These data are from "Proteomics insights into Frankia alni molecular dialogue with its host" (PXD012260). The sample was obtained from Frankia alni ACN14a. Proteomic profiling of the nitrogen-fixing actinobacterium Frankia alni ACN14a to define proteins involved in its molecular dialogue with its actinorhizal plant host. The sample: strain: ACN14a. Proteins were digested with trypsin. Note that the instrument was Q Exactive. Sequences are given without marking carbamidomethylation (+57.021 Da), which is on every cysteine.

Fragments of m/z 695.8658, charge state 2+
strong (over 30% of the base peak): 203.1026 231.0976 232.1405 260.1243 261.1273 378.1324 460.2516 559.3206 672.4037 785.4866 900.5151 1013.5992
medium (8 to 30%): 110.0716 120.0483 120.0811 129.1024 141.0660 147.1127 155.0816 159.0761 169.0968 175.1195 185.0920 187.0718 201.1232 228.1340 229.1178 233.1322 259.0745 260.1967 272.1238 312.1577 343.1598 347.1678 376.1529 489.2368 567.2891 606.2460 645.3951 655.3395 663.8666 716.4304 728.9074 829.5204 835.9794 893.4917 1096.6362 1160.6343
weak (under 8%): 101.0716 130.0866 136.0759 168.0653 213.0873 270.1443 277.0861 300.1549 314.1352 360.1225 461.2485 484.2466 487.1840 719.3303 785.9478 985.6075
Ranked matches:
1. TEM[Oxidation]LDLIVIDGR: confident
Error: -0.2 ppm | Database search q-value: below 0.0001 | Source protein: succinate dehydrogenase (sdhA, Q0RE27) | Location: 197-208 | Stretches of unproven order: T1-E2
Peak labels: 175.1195 [y1], 201.1232 [internal LD-28], 203.1026 [a2], 213.0873 [b2-18], 229.1178 [internal LD], 231.0976 [b2], 232.1405 [y2], 233.1322 [internal M[Oxidation]L-28], 259.0745 [internal EM[Oxidation]-18], 261.1273 [internal M[Oxidation]L], 277.0861 [internal EM[Oxidation]], 314.1352 [b3-64], 347.1678 [y3], 360.1225 [b3-18], 376.1529 [internal M[Oxidation]LD], 378.1324 [b3], 460.2516 [y4], 489.2368 [internal M[Oxidation]LDL], 559.3206 [y5], 606.2460 [b5], 663.8666 [precursor-64^2], 672.4037 [y6], 719.3303 [b6], 785.4866 [y7], 900.5151 [y8], 1013.5992 [y9], 1096.6362 [y10-64], 1160.6343 [y10]
Probably mixed in: AGVDPATLTTTAGVLAAADKIK, charge 3, m/z 695.39; its peaks: 147.1127 [y1], 228.1340 [b3], 260.1967 [y2], 343.1598 [b4], 645.3951 [y6], 716.4304 [y7], 985.6075 [y10]